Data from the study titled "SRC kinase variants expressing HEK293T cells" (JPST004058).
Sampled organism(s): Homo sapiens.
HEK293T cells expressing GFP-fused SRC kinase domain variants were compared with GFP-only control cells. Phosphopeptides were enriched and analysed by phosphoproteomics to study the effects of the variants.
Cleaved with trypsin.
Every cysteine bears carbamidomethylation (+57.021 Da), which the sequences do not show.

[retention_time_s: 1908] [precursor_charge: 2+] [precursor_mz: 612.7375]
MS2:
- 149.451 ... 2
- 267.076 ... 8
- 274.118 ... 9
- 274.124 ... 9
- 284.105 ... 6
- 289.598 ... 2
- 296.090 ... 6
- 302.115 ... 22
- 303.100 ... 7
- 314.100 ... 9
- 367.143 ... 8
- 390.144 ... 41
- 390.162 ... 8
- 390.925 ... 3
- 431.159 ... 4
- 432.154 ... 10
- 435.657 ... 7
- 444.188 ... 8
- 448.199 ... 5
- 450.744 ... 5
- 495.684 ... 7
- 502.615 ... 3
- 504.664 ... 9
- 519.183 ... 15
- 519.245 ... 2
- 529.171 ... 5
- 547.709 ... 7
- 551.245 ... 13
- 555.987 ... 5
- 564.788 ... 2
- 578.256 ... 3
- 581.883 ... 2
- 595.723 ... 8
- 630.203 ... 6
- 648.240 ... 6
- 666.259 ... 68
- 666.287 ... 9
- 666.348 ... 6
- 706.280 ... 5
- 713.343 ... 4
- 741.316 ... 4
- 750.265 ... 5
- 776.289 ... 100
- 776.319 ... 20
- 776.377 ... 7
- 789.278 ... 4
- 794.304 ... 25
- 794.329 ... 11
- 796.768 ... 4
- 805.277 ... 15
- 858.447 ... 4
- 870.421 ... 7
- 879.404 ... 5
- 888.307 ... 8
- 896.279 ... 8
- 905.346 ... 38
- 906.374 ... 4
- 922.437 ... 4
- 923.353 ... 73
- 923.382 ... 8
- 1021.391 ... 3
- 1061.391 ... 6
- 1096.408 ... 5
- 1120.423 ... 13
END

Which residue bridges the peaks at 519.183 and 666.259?
Observed difference: 147.076. Matching residue: phenylalanine (F). Residue mass: 147.068.

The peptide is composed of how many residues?
Peptide length = 8 residues.

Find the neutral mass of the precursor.
1223.460 Da; that is (m/z − 1.00728) times 2.

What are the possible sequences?
DWEQFEY[+79.9663]K
Match confidence: very strong, 99%

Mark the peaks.
776.29 is y5-18; 923.35 is y6; 666.26 is y4; 390.14 is y2; 905.35 is y6-18; 794.30 is y5; 302.12 is b2; 519.18 is y3; 274.12 is a2; 444.19 is WEQ internal; 648.24 is y4-18; 284.11 is b2-18; 706.28 is b5; 431.16 is b3